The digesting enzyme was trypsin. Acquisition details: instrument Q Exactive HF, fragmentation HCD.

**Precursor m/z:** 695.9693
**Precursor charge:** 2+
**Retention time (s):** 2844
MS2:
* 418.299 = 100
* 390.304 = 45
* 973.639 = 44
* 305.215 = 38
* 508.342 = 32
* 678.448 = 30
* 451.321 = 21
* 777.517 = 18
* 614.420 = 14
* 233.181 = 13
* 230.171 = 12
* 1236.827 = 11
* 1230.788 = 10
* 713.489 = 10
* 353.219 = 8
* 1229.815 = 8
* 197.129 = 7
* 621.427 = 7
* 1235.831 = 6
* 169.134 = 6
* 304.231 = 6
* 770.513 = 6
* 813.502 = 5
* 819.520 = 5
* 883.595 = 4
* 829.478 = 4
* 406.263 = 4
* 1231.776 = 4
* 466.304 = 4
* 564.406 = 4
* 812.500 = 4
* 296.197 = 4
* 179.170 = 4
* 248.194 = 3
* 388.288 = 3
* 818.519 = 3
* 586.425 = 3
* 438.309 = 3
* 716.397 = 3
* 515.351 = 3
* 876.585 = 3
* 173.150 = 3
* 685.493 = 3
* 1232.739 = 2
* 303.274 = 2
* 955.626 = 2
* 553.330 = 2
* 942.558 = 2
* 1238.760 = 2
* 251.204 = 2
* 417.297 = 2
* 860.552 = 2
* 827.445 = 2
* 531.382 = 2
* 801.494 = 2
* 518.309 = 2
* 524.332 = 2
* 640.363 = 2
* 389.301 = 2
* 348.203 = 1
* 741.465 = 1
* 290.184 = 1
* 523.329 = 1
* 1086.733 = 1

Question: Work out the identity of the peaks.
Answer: 169.134 int. PV-28 | 197.129 int. PV | 296.197 int. PVV | 305.215 whole tag | 353.219 int. PVVG | 390.304 a(1) | 418.299 b(1) | 451.321 y(1) | 466.304 int. PVVGI | 508.342 y(2) | 515.351 b(2) | 586.425 a(3) | 614.420 b(3) | 621.427 y(3) | 678.448 y(4) | 685.493 a(4) | 713.489 b(4) | 770.513 b(5) | 777.517 y(5) | 876.585 y(6) | 883.595 b(6) | 973.639 y(7)

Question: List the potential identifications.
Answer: (tmtpro)-LPVVGIGK(tmtpro)
Confidence: almost certain, 99%

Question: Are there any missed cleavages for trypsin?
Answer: None present.